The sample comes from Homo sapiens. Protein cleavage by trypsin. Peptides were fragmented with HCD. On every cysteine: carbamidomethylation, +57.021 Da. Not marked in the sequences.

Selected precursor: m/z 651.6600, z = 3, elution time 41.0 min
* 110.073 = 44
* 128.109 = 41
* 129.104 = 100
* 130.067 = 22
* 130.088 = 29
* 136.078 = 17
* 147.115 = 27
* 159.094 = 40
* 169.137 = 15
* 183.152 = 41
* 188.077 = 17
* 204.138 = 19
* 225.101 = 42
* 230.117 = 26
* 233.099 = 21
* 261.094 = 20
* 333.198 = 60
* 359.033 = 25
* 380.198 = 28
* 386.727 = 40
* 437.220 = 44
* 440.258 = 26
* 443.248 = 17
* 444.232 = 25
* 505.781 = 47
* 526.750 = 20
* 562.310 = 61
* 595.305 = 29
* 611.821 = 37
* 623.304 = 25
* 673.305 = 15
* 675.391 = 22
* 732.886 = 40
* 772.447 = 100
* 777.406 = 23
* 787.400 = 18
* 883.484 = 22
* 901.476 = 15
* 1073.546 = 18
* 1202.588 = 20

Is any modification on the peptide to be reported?
Yes; acetylation on the N-terminus.

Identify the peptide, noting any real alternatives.
[Acetyl]-ISHGWKEGDEPITQWK
Confidence: 0.99
Other candidates: none

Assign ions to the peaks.
H immonium at 110.073; a1 at 128.109; y1-H2O at 129.104; y1-NH3 at 130.088; y1 at 147.115; W immonium at 159.094; int SH at 225.101; int TQ at 230.117; y2 at 333.198; b3 at 380.198; y6 2+ at 386.727; b4 at 437.220; int PITQ at 440.258; y3-H2O at 443.248; y3-NH3 at 444.232; b9 2+ at 526.750; y4 at 562.310; a5 at 595.305; b5 at 623.304; y5 at 675.391; y6 at 772.447; y13 2+ at 787.400; y7-H2O at 883.484; y9 at 1073.546; y10 at 1202.588

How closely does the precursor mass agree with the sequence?
The calculated m/z is 651.6549, so the error is +7.8 ppm.

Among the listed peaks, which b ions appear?
b3, b4, b5 and b9.

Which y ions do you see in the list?
y1, y2, y4, y5, y6, y9, y10 and y13.

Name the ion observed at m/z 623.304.
Peak m/z 623.304 -> b5: the first 5 residues (ISHGW), charge 1+.